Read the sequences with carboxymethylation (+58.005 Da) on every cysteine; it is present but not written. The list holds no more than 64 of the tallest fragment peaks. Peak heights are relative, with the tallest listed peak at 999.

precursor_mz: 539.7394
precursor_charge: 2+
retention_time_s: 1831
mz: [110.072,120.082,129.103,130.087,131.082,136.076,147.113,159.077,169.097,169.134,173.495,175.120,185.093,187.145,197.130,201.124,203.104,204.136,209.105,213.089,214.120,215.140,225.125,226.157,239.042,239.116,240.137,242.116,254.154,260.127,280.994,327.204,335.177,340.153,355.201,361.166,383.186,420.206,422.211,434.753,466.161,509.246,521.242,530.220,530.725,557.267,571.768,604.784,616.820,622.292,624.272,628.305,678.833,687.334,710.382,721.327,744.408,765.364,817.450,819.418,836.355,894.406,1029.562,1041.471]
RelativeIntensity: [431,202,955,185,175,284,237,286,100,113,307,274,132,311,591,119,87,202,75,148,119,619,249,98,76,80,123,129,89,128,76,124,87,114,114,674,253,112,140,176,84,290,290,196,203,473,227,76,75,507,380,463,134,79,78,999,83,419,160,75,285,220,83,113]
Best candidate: ELDPDSSMGK
Certainty: near certain
Next best: nothing close
Mods: none
Mass error: -0.5 ppm
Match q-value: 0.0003
Residues whose order the peaks leave open: E1-L2
Interpreted peaks: 721.327: y7+, 129.103: y1-H2O+, 361.166: y7++, 215.140: a2+, 624.272: y6+, 509.246: y5+, 836.355: y8+, 225.125: b2-H2O+, 147.113: y1+, 204.136: y2+, 130.087: y1-NH3+, 422.211: y4+, 340.153: b3-H2O+, 335.177: y3+

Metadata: This sample is of Mus musculus origin. The sample: material: CD4+ T cells. Digestion of the proteins employed trypsin. Note that the instrument was Orbitrap Fusion.